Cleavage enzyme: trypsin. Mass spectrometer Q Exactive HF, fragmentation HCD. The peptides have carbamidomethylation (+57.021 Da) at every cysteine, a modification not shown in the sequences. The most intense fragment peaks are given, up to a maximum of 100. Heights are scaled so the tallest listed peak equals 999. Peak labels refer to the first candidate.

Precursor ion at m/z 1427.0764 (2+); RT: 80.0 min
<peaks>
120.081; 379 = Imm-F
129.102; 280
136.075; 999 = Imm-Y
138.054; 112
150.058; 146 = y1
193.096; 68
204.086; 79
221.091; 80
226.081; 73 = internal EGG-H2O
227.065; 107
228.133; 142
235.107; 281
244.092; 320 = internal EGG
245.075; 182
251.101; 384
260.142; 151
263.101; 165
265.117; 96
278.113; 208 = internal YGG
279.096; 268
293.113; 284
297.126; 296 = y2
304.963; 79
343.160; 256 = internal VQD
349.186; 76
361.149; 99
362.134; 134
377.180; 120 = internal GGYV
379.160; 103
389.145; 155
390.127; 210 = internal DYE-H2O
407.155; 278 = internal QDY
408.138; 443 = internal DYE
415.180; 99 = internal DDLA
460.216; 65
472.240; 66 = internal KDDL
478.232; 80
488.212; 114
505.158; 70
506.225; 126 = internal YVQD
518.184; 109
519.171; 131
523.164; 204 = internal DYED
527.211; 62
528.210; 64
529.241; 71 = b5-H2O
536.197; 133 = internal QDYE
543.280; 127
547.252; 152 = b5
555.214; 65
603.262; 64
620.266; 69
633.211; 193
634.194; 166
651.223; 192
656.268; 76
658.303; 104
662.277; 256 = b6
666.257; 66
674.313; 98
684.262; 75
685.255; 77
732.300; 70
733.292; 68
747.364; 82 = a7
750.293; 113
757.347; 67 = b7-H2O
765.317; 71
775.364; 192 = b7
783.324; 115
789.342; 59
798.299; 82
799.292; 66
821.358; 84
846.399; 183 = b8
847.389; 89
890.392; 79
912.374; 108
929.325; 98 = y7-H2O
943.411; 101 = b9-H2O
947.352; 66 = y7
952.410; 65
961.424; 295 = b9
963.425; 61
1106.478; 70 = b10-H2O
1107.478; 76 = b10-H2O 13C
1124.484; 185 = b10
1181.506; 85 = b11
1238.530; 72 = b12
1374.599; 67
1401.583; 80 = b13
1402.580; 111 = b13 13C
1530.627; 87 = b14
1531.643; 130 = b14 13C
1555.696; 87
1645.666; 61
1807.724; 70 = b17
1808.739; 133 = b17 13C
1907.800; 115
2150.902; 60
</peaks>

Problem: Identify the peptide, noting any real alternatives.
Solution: ATMKDDLADYGGYEGGYVQDYEDFM
Probability correct: 0.99

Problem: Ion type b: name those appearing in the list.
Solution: b5, b6, b7, b8, b9, b10, b11, b12, b13, b14 and b17.

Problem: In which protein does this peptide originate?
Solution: Eukaryotic translation initiation factor 3 subunit J-A (Eif3j1, Q3UGC7), residues 237 to 261 (other genes whose proteins hold it: 2).

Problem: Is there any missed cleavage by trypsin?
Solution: 1; cleavage was missed after K4.

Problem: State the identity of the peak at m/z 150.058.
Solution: The peak at m/z 150.058 is the ion y1, which here means the last residue (M), charge 1+.